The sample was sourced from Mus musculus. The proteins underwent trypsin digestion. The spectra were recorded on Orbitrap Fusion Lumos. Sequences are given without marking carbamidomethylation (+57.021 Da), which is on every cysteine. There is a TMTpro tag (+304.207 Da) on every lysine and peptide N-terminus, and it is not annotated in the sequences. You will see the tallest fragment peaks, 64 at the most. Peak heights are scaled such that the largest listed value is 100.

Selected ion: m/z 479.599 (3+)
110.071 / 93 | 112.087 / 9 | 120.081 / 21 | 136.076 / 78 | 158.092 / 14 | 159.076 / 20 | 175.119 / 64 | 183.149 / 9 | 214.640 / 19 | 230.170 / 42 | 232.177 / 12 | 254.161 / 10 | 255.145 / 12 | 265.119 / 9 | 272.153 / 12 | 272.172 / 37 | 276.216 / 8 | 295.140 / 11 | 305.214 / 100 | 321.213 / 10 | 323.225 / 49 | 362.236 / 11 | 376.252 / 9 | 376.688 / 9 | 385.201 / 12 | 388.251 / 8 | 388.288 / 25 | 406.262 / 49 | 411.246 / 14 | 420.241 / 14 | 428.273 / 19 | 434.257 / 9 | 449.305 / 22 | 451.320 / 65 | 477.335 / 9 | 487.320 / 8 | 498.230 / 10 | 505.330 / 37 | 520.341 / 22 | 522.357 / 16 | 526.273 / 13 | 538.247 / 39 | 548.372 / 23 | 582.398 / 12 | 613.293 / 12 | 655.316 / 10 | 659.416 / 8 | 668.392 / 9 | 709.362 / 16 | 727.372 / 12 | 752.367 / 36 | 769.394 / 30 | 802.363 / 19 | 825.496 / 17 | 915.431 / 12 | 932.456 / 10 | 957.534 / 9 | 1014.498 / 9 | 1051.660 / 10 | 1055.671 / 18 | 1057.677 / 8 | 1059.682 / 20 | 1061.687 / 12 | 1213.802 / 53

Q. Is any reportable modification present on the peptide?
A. Nope.

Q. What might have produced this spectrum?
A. TVYPEDRPR
Probability correct: 99%

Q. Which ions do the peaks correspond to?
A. 305.214: cleaved tag, 136.076: imm Y, 175.119: y1, 406.262: b1, 505.330: b2, 272.172: y2, 752.367: y6-NH3, 769.394: y6, 428.273: y3, 214.640: y3^2, 411.246: y3-NH3, 158.092: y1-NH3, 526.273: y4-NH3, 255.145: y2-NH3, 272.153: y4^2, 385.201: y6^2, 915.431: y7-NH3, 254.161: y2-H2O, 655.316: y5-NH3, 498.230: internal PEDR, 932.456: y7, 112.087: imm R-NH3, 668.392: b3, 376.688: y6-NH3^2, 1014.498: y8-NH3, 477.335: a2, 487.320: b2-H2O

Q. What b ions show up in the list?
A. b1, b2 and b3.

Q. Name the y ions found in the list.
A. y1, y2, y3, y4, y6 and y7.

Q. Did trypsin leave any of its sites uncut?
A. None were missed.